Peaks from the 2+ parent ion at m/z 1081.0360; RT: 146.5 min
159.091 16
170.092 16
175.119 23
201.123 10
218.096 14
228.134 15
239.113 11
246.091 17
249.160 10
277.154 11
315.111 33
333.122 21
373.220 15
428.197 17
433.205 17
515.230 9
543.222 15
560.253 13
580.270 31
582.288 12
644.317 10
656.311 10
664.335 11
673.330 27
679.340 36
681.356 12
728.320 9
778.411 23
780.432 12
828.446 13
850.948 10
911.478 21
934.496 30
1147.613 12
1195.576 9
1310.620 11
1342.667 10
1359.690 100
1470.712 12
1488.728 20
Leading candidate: [Carbamidomethyl]-GMSLNLEPDNVGVVVFGNDK
Estimated confidence: 55%
Other contenders: GM[Carbamidomethyl]SLNLEPDNVGVVVFGNDK (10%); other (35%)
Neutral mass: 2160.057 Da
Identified fragments (best match): 201.12 = internal-SL; 218.10 = a2; 228.13 = internal-LN; 246.09 = b2; 315.11 = b3-H2O; 333.12 = b3; 428.20 = b4-H2O; 433.21 = y4; 543.22 = b5-NH3; 560.25 = b5; 580.27 = y5; 582.29 = internal-PDNVGV; 656.31 = b6-NH3; 673.33 = b6; 679.34 = y6; 778.41 = y7; 934.50 = y9; 1147.61 = y11; 1342.67 = y13-NH3; 1359.69 = y13; 1470.71 = y14-H2O; 1488.73 = y14

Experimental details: Sample: Mus musculus. Conditions of this sample: genotype: wild type. Proteolysis was carried out with trypsin. Note that the data were acquired on Q Exactive Plus with HCD fragmentation.